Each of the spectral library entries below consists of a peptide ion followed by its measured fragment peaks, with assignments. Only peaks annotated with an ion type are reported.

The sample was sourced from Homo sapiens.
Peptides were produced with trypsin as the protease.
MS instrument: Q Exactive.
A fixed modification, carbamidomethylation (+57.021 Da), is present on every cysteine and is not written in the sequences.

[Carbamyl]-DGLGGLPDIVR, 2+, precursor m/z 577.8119
159.039   6 = b1
175.118   18 = y1
183.149   10 = internal LP-CO
211.144   6 = internal LP
213.086   7 = internal PD
216.061   26 = b2
228.134   22 = internal GLG
274.187   3 = y2
301.149   6 = a3
311.135   8 = b3-H2O
326.170   7 = internal LPD
329.146   10 = b3
368.154   3 = b4-H2O
386.165   7 = b4
387.271   24 = y3
443.187   8 = b5
582.325   8 = y5-NH3
599.351   56 = y5
769.456   22 = y7
826.477   100 = y8
Conf.: 85%